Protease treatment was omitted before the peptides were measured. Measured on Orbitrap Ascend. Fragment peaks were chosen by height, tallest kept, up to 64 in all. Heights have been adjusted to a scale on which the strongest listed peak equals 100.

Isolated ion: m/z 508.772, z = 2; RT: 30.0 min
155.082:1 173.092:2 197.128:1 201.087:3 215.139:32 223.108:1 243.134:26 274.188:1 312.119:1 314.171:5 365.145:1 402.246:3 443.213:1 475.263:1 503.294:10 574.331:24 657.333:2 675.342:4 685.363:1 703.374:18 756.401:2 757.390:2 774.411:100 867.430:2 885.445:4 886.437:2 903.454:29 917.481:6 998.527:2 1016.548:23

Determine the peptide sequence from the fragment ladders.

In neutral form, the 2+ precursor at m/z 508.772 has a mass of 1015.529 Da.

y series, C-terminal end first, starting from the mass of water plus a proton (19.018):
y2 274.188: +255.170 = a gap, perhaps R + V
y3 402.246: +128.058 = Q
y4 503.294: +101.048 = T
y5 574.331: +71.037 = A
y6 703.374: +129.043 = E
y7 774.411: +71.037 = A
y8 903.454: +129.043 = E
MH+ - last y ion: 113.08 = L/I

b ladder, starting at 1.007 for a proton, read from the N-terminus:
b2 243.134: +242.127 = a gap, perhaps E + L/I, or K + N
b3 314.171: +71.037 = A
b4 443.213: +129.042 = E

Reading, N- to C-terminus: LEAEATQ<255.170> (unresolved stretches are given as masses). I and L are not distinguished.

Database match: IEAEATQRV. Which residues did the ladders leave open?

RV weighs 255.170, for the gap of 255.170.
The whole peptide comes to 1015.530 Da, against 1015.529 measured.

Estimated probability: 99%
Labelled peaks: 155.08 int AT-H2O; 173.09 int AT; 201.09 int EA; 215.14 a2+; 243.13 b2+; 274.19 y2+; 314.17 b3+; 402.25 y3+; 443.21 b4+; 503.29 y4+; 574.33 y5+; 685.36 y6-H2O+; 703.37 y6+; 756.40 y7-H2O+; 757.39 y7-NH3+; 774.41 y7+; 885.45 y8-H2O+; 903.45 y8+